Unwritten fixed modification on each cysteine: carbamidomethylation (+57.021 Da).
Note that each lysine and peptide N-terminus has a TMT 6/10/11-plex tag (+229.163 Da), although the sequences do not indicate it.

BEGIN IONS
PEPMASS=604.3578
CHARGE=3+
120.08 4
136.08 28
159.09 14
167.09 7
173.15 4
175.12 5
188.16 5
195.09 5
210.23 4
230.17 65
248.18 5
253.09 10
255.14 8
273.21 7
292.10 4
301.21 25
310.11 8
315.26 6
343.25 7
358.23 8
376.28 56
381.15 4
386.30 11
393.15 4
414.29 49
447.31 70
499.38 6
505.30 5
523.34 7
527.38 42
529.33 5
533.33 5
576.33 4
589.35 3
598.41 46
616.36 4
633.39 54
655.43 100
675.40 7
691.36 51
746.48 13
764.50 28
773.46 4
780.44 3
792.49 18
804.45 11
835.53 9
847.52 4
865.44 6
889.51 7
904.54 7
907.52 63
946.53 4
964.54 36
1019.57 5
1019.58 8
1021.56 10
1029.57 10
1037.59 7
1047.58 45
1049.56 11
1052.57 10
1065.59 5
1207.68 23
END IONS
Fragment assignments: y1 +K (376.28); y2 +A (447.31); y3 +W (633.39); y4 +L (746.48); y5 +T (847.52); y6 +G (904.54); y7 +D (1019.57); b1 +A (301.21); b2 +I (414.29); b3 +I (527.38); b4 +A (598.41); b5 +G (655.43); b6 +H (792.49); b7 +D (907.52); b8 +G (964.54); b9 +T (1065.59); y3-NH3 (616.36); b7-H2O (889.51); b8-H2O (946.53); b9-H2O (1047.58); a1 (273.21); a2 (386.30); a3 (499.38); a6 (764.50); a9 (1037.59); int GH-CO (167.09); int GH (195.09); int HD (253.09); int GHD (310.11); int AGHD (381.15); imm. W (159.09); intact tag (230.17)
Possible sequences: {"AIIAGHDGTLWAK": "99%"}
PTMs: only the fixed ones
Precursor mass error: +0.5 ppm
Cleavages seen: 12 of 12
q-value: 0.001
Measured neutral mass: 1810.052 Da

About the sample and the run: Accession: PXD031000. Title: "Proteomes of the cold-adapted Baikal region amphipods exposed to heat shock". Sample details: organism: Eulimnogammarus cyaneus; material: whole body; mixed conditions: heat shock (24.6 °C, 24 h), control 6 °C before and after exposition, pooled reference. Digestion was done with trypsin. MS/MS acquired on Q Exactive. Where isotope peaks gave a fragment's charge, it was converted to its singly charged m/z.